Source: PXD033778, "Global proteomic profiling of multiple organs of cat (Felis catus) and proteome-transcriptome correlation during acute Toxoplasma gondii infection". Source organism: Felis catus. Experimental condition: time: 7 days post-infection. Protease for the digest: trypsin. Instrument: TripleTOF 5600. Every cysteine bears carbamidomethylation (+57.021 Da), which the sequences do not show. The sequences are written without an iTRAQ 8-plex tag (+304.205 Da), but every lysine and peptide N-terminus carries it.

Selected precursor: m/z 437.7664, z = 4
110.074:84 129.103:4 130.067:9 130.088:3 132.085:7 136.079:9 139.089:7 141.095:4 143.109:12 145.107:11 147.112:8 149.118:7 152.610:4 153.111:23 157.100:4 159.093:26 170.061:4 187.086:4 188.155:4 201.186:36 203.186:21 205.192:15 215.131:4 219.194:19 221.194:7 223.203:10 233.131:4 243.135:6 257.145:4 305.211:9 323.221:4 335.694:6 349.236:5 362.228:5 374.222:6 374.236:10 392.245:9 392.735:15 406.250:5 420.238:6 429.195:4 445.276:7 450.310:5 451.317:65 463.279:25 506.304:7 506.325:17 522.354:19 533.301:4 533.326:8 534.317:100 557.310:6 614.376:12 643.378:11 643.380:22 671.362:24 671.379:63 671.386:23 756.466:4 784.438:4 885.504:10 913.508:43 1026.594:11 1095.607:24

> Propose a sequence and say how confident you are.
  TGAHLELSLAK (near certain)

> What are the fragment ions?
m/z 534.32: b3
m/z 110.07: immonium H
m/z 451.32: y1
m/z 671.38: b4
m/z 913.51: b6
m/z 463.28: b2
m/z 1095.61: b8-H2O
m/z 643.38: y9 2+
m/z 522.35: y2
m/z 506.33: a3
m/z 392.74: b5 2+
m/z 1026.59: b7
m/z 885.50: a6
m/z 305.21: intact tag
m/z 445.28: b2-H2O
m/z 243.14: internal-LE
m/z 557.31: b8 2+

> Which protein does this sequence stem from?
Vigilin (HDLBP, A0ABI7XHM9), residues 111 to 121.

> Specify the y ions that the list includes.
y1, y2 and y9.

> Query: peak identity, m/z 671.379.
The signal at m/z 671.379 is annotated b4: the first 4 residues (TGAH), charge 1+.